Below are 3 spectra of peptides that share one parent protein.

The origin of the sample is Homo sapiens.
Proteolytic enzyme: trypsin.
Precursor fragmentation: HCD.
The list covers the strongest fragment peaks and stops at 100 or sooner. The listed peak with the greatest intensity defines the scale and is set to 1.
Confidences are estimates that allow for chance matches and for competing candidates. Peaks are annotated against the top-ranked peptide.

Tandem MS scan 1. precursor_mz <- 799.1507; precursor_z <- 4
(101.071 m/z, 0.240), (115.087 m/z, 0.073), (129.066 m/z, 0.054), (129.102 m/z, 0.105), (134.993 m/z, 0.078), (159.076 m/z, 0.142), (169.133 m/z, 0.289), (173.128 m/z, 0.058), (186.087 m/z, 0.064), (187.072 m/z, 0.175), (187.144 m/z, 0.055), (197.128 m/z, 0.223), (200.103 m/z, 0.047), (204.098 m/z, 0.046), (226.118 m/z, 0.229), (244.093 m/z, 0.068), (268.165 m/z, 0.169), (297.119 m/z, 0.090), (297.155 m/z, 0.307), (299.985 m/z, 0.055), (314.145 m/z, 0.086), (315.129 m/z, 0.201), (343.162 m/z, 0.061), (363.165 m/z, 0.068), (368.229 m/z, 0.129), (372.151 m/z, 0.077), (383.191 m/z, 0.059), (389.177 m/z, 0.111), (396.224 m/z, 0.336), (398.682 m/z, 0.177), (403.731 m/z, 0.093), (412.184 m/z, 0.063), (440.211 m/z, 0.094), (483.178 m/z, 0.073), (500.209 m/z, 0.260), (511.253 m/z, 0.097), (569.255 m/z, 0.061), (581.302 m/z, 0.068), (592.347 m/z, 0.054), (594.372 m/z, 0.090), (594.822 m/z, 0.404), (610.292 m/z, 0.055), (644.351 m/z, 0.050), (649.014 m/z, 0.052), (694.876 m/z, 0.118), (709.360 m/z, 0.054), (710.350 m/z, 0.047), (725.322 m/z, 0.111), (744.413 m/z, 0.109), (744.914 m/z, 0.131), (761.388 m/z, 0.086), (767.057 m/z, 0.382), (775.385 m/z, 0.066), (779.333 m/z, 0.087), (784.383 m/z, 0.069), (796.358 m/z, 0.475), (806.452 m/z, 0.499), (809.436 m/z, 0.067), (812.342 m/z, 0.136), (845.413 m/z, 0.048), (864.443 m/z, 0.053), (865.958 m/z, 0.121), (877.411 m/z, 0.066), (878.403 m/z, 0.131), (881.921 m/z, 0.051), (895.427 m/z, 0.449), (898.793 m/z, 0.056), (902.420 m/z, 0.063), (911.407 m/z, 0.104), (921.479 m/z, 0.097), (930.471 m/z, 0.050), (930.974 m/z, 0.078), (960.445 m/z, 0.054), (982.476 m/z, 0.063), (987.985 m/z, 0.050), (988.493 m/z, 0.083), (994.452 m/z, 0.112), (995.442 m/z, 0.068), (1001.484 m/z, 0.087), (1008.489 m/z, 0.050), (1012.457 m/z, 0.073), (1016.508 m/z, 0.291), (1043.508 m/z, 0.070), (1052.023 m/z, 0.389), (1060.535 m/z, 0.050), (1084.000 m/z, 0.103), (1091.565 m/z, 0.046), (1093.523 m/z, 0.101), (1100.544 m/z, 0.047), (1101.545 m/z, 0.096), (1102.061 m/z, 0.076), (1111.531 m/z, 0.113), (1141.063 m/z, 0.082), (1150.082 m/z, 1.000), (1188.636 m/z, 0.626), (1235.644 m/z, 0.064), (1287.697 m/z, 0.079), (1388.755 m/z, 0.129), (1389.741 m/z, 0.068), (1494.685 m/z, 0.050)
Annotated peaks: y4 at 594.372; y6 +PD at 806.452; y6^2 at 403.731; y7 +D at 921.479; y10 +PGL at 1188.636; y10^2 at 594.822; y11 +V at 1287.697; y11^2 at 644.351; y12 +T at 1388.755; y12^2 at 694.876; y13^2 +V at 744.413; y15^2 +NE at 865.958; y16^2 +E at 930.471; y17^2 +D at 987.985; y18^2 +G at 1016.508; y19^2 +A at 1052.023; y20^2 +V at 1101.545; y21^2 +P at 1150.082; y21^3 at 767.057; y25^3 at 898.793; b2 +DA at 187.072; b3 +Q at 315.129; b4 +G at 372.151; b5 +Q at 500.209; b7 +PQ at 725.322; b8 +A at 796.358; b9 +V at 895.427; y1-18 at 129.102; y19-17^2 at 1043.508; y21-18^2 at 1141.063; b3-18 at 297.119; b5-17 at 483.178; b8-17 at 779.333; b9-18 at 877.411; b9-17 at 878.403; a2 at 159.076; int. AG at 129.066; int. VP-28 at 169.133; int. QG at 186.087; int. VP at 197.128; int. AQ at 200.103; int. QP at 226.118; int. EN at 244.093; int. AVP at 268.165; int. PQA at 297.155; int. QGQ at 314.145; int. NEV at 343.162; int. PGLD at 383.191; int. PQAV at 396.224; int. PVAGD at 440.211; int. PVAGDE at 569.255; int. PQAVPV at 592.347; Imm-Q at 101.071; y13^2 13C at 744.914; y16^2 13C at 930.974; y17^2 13C at 988.493
Call: DAQGQPQAVPVAGDENEVTVPGLDPDRKYK
Confidence: secure
Not ruled out: nothing close

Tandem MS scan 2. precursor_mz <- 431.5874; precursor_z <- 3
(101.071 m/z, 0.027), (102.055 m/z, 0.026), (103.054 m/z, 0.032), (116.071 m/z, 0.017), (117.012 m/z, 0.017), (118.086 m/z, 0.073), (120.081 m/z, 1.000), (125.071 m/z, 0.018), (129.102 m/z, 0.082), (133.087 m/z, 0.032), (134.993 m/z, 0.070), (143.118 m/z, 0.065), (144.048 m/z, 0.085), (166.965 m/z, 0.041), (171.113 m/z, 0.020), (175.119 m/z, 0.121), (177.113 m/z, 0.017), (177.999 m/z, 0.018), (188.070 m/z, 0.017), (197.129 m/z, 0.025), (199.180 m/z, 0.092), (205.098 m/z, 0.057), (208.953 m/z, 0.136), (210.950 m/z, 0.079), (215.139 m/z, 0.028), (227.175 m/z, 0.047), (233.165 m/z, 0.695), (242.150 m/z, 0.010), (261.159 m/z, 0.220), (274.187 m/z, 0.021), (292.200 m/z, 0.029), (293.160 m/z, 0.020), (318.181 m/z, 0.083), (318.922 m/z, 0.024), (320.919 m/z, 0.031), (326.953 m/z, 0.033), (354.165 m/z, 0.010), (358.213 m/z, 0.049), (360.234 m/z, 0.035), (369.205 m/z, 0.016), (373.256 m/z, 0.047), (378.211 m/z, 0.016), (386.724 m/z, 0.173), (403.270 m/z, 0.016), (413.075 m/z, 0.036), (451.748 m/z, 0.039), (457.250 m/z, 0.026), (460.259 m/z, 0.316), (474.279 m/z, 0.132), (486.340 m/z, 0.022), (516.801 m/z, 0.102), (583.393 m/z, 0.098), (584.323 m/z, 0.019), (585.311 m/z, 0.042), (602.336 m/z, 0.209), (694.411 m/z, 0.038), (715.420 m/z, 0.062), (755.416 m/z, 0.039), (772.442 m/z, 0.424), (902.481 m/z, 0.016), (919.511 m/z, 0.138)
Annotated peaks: y1 +R at 175.119; y3 +GK at 360.234; y4 +N at 474.279; y5 +Q at 602.336; y6 +L at 715.420; y6^2 at 358.213; y7 +G at 772.442; y7^2 at 386.724; y8 +F at 919.511; y8^2 at 460.259; y9^2 +L at 516.801; b2 +FL at 261.159; y4-17 at 457.250; y5-17 at 585.311; y5-17^2 at 293.160; y7-17 at 755.416; y7-17^2 at 378.211; y8-17 at 902.481; y8-17^2 at 451.748; a2 at 233.165; int. GL-28 at 143.118; int. GL at 171.113; int. LL-28 at 199.180; int. FG at 205.098; int. LL at 227.175; int. LQ at 242.150; int. LFG at 318.181; Imm-Q at 101.071; Imm-F at 120.081
Call: FLLFGLQNGKR
Confidence: secure
Not ruled out: nothing close

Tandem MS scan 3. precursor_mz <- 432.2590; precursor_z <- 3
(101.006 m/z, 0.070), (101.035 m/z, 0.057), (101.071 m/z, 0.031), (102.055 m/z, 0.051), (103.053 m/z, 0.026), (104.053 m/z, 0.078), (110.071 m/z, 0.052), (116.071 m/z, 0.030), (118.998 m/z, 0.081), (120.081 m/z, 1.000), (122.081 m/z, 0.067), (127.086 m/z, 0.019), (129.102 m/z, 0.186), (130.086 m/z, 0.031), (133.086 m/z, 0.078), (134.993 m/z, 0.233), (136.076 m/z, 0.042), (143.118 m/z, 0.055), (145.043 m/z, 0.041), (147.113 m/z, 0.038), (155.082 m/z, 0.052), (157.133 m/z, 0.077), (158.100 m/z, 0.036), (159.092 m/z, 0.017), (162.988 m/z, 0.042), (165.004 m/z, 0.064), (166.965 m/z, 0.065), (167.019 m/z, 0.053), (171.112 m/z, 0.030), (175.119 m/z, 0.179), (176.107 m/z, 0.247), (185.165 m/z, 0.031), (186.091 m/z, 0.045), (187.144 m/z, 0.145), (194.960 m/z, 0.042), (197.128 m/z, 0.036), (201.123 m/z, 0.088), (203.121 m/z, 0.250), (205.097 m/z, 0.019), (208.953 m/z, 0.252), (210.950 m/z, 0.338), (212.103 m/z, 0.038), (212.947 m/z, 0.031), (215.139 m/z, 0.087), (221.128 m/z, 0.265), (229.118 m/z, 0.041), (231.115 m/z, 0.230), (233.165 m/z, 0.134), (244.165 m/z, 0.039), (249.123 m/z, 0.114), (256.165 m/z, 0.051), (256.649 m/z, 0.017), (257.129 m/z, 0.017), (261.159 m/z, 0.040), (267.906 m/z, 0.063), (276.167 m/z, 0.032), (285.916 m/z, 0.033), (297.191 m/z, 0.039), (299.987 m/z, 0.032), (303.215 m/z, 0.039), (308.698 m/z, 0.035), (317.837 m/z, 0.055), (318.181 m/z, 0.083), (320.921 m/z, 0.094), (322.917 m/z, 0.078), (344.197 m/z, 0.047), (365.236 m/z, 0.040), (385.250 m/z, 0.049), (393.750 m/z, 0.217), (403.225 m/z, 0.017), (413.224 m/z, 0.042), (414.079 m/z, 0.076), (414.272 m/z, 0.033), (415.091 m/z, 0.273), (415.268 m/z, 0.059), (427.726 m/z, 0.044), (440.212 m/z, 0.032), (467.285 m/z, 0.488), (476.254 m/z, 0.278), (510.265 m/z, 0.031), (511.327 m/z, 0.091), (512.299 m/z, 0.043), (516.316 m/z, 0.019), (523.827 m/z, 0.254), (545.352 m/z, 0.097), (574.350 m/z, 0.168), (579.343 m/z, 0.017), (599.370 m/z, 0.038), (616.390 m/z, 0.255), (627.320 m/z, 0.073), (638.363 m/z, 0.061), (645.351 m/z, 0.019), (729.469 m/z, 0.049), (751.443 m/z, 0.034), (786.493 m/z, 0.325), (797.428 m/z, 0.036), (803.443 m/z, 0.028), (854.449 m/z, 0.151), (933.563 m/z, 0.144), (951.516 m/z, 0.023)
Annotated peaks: y1 +R at 175.119; y2 +K at 303.215; y4 +NK at 545.352; y5 +A at 616.390; y5^2 at 308.698; y6 +I at 729.469; y6^2 at 365.236; y7 +G at 786.493; y7^2 at 393.750; y8 +F at 933.563; y8^2 at 467.285; y9^2 +L at 523.827; y10^2 +T at 574.350; b2 +FT at 249.123; b2-18 at 231.115; b3-18 at 344.197; a2 at 221.128; int. GI-28 at 143.118; int. GI at 171.112; int. TL-28 at 187.144; int. TL-18 at 197.128; int. FG at 205.097; int. TL at 215.139; int. LF-28 at 233.165; int. LF at 261.159; int. LFG at 318.181; Imm-F at 120.081
Call: FTLFGIANKKR
Confidence: secure
Not ruled out: nothing close

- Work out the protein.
  Tenascin-X (TNXB, P22105).